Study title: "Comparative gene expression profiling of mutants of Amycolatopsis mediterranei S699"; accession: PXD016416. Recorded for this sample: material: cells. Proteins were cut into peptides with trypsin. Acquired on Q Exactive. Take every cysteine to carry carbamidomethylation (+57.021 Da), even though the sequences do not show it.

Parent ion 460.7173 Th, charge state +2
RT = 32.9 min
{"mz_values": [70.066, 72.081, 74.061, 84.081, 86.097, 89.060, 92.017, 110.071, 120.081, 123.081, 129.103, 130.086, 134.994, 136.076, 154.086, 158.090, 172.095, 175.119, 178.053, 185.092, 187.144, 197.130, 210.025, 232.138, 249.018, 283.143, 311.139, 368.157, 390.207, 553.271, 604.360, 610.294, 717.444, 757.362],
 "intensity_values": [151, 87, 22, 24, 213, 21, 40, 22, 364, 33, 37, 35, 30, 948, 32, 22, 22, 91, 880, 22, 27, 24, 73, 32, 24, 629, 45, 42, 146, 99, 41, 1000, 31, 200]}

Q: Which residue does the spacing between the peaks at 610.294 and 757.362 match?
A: It works out to 147.068, which fits phenylalanine (F) (residue mass 147.068).

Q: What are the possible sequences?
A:
1. YFGYSAGR	0.99

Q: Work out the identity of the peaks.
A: 610.294 [y6], 136.076 [imm Y], 283.143 [a2], 120.081 [imm F], 757.362 [y7], 390.207 [y4], 553.271 [y5], 175.119 [y1], 311.139 [b2], 368.157 [b3], 232.138 [y2], 158.090 [y1-NH3]